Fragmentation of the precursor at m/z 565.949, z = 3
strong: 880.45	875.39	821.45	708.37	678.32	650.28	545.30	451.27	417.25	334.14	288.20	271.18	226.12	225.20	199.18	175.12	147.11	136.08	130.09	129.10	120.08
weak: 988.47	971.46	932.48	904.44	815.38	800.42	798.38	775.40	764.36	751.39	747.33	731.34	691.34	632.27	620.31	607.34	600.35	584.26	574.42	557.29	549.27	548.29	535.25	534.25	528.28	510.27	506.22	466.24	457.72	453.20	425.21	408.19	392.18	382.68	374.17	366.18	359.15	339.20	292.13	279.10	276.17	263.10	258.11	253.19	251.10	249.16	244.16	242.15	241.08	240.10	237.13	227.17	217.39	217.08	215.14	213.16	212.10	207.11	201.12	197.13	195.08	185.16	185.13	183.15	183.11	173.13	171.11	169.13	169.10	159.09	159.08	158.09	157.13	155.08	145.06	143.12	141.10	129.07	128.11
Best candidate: GSFKDDPQLYQEIR (0.99)
Elemental formula: C75H114N20O25
Cleavages seen: 11 of 13
Explained peaks:
* 175.12 = y1+
* 288.20 = y2+
* 417.25 = y3+
* 545.30 = y4+
* 708.37 = y5+
* 821.45 = y6+
* 145.06 = b2+
* 292.13 = b3+
* 535.25 = b5+
* 650.28 = b6+
* 747.33 = b7+
* 374.17 = b7++
* 875.39 = b8+
* 988.47 = b9+
* 158.09 = y1-NH3+
* 271.18 = y2-NH3+
* 528.28 = y4-NH3+
* 691.34 = y5-NH3+
* 932.48 = y7-NH3+
* 632.27 = b6-H2O+
* 226.12 = int(PQ)
* 240.10 = int(QE-H2O)
* 242.15 = int(QL)
* 258.11 = int(QE)
* 276.17 = int(FK)
* 339.20 = int(PQL)
* 359.15 = int(KDD)
* 506.22 = int(FKDD)
* 534.25 = int(LYQE)
* 120.08 = immonium F
* 136.08 = immonium Y

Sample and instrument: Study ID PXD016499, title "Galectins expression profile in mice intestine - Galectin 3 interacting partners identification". The material is from Mus musculus. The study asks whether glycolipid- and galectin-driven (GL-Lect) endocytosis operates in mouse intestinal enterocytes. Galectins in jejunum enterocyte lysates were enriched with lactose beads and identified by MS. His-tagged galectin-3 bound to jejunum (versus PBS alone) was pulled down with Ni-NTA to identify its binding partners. Sample conditions: strain: C57BL/6; material: jejunum enterocytes. Digestion enzyme: trypsin. The technique used to fragment the peptides was HCD.